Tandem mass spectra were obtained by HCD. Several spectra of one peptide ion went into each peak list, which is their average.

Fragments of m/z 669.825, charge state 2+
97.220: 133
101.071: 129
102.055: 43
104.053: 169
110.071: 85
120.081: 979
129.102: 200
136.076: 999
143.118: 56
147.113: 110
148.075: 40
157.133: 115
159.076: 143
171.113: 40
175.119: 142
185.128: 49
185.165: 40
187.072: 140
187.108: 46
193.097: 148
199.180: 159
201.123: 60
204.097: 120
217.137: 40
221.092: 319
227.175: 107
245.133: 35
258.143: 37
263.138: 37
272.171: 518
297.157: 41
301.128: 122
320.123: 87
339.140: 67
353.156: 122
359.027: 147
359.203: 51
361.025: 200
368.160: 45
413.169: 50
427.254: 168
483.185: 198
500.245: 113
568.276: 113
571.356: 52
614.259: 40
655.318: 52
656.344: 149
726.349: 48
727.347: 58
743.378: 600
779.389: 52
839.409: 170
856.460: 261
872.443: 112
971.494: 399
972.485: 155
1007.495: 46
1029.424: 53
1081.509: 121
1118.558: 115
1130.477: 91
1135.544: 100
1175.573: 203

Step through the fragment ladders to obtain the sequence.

At charge 2+, a precursor m/z of 669.825 gives a neutral mass of 1337.635 Da.

Series: y; read from: C-terminus; start: water plus a proton (19.018):
y2 204.097: +185.079 = a gap that may be A + N, or G + Q (this step gives no order)
y 500.245: +296.148 = an unresolved gap
y 656.344: +156.099 = R
y 743.378: +87.034 = S
y 856.460: +113.082 = L/I
y 971.494: +115.034 = D
y 1118.558: +147.064 = F
y 1175.573: +57.015 = G
Intact peptide (MH+) less the final y ion: 163.07 = Y

Here is the b series, read from the N-terminus and starting from a proton (1.007):
b2 221.092: +220.085 = a gap that may be G + Y (this step gives no order)
b3 368.160: +147.068 = F
b4 483.185: +115.025 = D
b 839.409: +356.224 = an unresolved gap
b 1007.495: +168.086 = a gap that may be A + P (this step gives no order)
b 1135.544: +128.049 = Q
Delta (MH+ - H2O - last b): 185.09 = a gap that may be A + N, or G + Q (this step gives no order)

Putting the steps together: YGFDLSR<168.086>Q<185.079>. This is not a full sequence. Each L may be isoleucine.

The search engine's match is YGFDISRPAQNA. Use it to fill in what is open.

- PA: calculated 168.090, observed 168.086
- NA: calculated 185.080, observed 185.079
Whole peptide: calculated 1337.636 Da, measured 1337.635.

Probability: 99%
Peak assignments: imm Q 101.071; imm F 120.081; imm Y 136.076; y(2)-NH3 187.072; a(2) 193.097; internal IS 201.123; y(2) 204.097; b(2) 221.092; internal PAQ 297.157; internal GFD 320.123; b(3) 368.160; b(4) 483.185; y(5) 500.245; b(10)^2+ 568.276; y(6) 656.344; y(7)-NH3 726.349; y(7) 743.378; b(7) 839.409; y(8) 856.460; y(9) 971.494; y(9) isotope 972.485; b(9) 1007.495; y(10) 1118.558; b(10) 1135.544; y(11) 1175.573